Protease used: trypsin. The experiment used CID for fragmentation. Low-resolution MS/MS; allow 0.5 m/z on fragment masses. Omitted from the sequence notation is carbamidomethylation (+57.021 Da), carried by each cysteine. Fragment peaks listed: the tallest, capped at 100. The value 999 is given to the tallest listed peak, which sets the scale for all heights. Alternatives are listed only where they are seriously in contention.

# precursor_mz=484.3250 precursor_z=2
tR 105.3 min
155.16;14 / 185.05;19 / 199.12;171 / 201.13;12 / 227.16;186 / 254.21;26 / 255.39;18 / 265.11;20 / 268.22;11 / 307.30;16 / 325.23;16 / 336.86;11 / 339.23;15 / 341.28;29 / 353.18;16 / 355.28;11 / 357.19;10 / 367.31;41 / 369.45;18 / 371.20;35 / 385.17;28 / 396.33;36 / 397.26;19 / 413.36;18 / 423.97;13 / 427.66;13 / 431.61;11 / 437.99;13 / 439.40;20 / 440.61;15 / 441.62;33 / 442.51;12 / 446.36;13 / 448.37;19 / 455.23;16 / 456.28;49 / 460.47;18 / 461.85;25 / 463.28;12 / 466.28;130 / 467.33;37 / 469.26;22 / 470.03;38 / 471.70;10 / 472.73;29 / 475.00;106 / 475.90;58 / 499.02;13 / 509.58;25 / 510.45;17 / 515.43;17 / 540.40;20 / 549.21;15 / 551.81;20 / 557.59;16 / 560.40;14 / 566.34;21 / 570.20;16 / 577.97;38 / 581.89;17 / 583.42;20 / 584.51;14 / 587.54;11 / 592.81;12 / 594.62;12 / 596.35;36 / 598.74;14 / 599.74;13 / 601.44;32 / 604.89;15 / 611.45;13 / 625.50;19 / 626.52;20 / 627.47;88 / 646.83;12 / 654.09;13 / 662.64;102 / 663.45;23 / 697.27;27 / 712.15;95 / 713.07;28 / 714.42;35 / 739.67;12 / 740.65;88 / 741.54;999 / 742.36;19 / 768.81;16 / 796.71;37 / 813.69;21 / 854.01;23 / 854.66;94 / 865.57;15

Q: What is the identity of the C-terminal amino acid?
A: That is lysine (K).

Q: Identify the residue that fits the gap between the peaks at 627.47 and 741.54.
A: The gap is 114.07, which matches asparagine (N), residue mass 114.04.

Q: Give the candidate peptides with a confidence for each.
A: ILNFILVK[+8.0142]
Probability correct: 99%

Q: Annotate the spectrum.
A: a2 199.12, b2 227.16, y2 254.21, b3 341.28, y3 367.31, b5 601.44, y5 627.47, b6 714.42, y6 741.54, y6 isotope 742.36, b7 813.69, y7 854.66